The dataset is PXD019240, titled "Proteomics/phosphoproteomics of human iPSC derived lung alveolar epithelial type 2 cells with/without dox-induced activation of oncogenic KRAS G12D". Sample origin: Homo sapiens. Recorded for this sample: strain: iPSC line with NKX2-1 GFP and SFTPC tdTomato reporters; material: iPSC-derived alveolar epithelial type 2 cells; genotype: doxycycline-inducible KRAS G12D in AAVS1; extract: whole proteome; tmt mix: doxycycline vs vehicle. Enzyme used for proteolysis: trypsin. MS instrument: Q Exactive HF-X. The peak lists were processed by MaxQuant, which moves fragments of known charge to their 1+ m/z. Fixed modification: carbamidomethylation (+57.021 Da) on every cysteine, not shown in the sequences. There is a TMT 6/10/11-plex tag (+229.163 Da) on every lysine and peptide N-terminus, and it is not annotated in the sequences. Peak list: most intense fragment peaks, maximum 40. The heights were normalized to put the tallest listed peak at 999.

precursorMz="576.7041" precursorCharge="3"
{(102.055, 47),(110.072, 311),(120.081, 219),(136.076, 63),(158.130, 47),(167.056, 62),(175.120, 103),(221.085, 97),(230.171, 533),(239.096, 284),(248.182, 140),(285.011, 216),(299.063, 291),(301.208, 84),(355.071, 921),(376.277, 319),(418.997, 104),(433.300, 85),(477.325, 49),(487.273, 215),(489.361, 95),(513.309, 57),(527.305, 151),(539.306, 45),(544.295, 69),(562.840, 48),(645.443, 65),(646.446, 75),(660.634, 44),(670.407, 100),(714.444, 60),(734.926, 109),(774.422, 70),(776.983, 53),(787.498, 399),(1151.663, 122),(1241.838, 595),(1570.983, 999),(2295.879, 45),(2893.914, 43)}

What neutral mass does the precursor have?
(m/z − 1.00728) × 3 = 1727.090 Da.

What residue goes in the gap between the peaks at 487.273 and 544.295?
The observed gap, 57.022, agrees with the residue mass of glycine (G), 57.021.

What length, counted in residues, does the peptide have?
10 residues long.

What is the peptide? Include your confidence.
AADGPQKLLK [very strong, 99%]

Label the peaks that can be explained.
y7 at 1241.838; cleaved tag at 230.171; y1 at 376.277; b3 at 487.273; y2 at 489.361; b1 at 301.208; b4 at 544.295

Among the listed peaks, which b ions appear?
b1, b3 and b4.

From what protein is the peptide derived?
Ribosomal RNA small subunit methyltransferase NEP1 (EMG1, Q92979), residues 148 to 157.